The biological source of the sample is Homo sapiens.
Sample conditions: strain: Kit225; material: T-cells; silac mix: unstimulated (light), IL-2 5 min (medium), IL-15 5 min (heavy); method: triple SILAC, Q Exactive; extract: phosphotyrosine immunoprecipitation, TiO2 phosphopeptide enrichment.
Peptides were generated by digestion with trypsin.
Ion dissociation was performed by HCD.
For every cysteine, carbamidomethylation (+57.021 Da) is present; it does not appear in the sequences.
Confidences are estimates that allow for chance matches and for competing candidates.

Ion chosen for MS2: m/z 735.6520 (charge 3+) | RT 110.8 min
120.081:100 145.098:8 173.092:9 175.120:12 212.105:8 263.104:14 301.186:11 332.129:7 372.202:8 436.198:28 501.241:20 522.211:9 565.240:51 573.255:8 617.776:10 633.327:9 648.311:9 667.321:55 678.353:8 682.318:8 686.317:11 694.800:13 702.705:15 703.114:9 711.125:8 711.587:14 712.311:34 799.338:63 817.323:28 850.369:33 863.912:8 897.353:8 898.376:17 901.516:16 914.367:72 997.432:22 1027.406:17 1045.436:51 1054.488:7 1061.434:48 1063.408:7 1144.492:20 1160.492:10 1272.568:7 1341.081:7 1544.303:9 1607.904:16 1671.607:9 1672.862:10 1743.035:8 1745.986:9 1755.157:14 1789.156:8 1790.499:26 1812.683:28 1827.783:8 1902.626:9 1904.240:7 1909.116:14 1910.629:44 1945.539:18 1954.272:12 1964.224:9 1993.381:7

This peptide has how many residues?
It contains 19 residues.

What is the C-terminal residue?
R = arginine.

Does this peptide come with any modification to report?
Yes, it has oxidation on M18.

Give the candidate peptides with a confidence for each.
ATGVDEEDVEVFDSFENM(+15.99)R
Certainty: secure

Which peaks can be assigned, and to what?
120.081: imm. F, 145.098: a2, 173.092: b2, 175.120: y1, 212.105: b3-H2O, 263.104: int FD, 372.202: y3-CH4SO, 436.198: y3, 501.241: y4-CH4SO, 522.211: y8-H2O^2, 565.240: y4, 573.255: b6, 648.311: y5-CH4SO, 694.800: y11^2, 712.311: y5, 799.338: y6, 817.323: b8, 850.369: y7-CH4SO, 897.353: y7-NH3, 898.376: b9-H2O, 914.367: y7, 997.432: y8-CH4SO, 1027.406: b10-H2O, 1045.436: b10, 1061.434: y8, 1144.492: b11, 1160.492: y9